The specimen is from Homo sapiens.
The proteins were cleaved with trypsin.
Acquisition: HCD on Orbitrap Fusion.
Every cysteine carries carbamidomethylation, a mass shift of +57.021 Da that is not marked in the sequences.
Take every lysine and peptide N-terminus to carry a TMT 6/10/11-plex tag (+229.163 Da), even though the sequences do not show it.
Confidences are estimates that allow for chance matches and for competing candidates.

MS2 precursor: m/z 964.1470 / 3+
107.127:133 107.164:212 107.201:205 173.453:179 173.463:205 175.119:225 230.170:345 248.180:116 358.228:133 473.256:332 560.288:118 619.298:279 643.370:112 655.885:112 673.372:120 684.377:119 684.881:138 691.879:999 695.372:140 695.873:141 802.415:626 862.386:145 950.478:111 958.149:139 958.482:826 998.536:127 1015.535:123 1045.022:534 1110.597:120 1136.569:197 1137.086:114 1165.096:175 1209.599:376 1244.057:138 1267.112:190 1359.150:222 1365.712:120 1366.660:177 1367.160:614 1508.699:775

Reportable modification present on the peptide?
None.

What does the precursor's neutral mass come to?
M = (m/z − 1.00728) × 3 = 2889.419 Da.

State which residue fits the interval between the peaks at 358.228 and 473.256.
The observed gap, 115.028, agrees with the residue mass of aspartate (D), 115.027.

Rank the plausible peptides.
QDSLEPVLRDPCYLINEGICNR
Confidence: very high
Next best: none

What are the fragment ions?
175.12 [y1 +R] | 619.30 [y5] | 862.39 [y7 +NE] | 1508.70 [y12] | 1045.02 [y17^2+] | 1209.60 [y20^2+ +SLE] | 1267.11 [y21^2+ +D] | 358.23 [b1 +Q] | 473.26 [b2 +D] | 560.29 [b3 +S] | 673.37 [b4 +L] | 802.42 [b5 +E] | 998.54 [b7 +PV] | 691.88 [b10^2+ +LRD] | 1136.57 [b17^2+] | 1165.10 [b18^2+ +G] | 1365.71 [b10-17] | 958.15 [precursor-18^3+] | 230.17 [tag ion]